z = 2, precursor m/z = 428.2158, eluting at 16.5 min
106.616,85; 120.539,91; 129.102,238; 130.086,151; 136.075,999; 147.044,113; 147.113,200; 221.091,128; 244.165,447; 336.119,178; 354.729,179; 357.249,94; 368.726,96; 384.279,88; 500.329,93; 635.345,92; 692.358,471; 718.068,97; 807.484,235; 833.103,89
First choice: YGYDLPK - 99%
PTMs: none
Molecular formula: C41H58N8O12
Calculated mass: 854.4174 Da
Share of listed intensity explained: 72%
Backbone bonds with an ion: 5 of 6
Residues whose order the peaks leave open: Y3-D4
Assignments: 147.113 is y1; 244.165 is y2; 357.249 is y3; 635.345 is y5; 692.358 is y6; 221.091 is b2; 129.102 is y1-H2O; 130.086 is y1-NH3; 336.119 is internal-GYD; 136.075 is Y immonium

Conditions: Taxon: Eubacterium maltosivorans. Conditions of this sample: material: cells; medium: basal medium with 2.5 g/L peptone and 2.5 g/L yeast extract; time: late exponential phase. Digestion of the proteins employed trypsin. These are HCD spectra acquired on Orbitrap Exploris 480.